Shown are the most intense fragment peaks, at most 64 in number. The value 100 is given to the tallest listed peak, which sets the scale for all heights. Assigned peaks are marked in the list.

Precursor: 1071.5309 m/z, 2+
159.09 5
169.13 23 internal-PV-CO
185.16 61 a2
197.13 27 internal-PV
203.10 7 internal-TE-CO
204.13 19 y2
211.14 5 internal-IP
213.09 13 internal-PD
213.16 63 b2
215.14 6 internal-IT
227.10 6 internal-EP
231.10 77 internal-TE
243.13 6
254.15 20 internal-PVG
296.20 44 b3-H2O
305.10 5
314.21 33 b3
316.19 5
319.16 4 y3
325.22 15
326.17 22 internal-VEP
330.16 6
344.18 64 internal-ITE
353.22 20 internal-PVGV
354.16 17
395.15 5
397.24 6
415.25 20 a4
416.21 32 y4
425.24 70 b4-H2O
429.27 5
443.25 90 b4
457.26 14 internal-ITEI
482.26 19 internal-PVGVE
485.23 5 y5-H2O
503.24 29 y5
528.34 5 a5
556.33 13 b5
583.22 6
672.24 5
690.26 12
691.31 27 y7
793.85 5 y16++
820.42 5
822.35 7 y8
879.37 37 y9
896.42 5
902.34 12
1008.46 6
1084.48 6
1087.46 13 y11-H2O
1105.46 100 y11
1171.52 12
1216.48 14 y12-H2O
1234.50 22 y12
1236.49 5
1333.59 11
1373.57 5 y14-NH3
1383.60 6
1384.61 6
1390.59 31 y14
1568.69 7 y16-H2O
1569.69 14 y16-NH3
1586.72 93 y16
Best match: VITEIPVGVEPEGMGMSPDGK
Match confidence: 0.80
Not ruled out: VLTEIPVGVEPEGMGMSPDGK 0.20
Observed mass: 2141.047 Da

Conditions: The biological material was derived from Hyphomicrobium sp. MC8b. Recorded for this sample: strain: MC8b; material: cells; medium: mineral minimal medium; time: exponential phase; genome: PRJEB40967. Proteolysis: trypsin. Recorded on Q Exactive HF.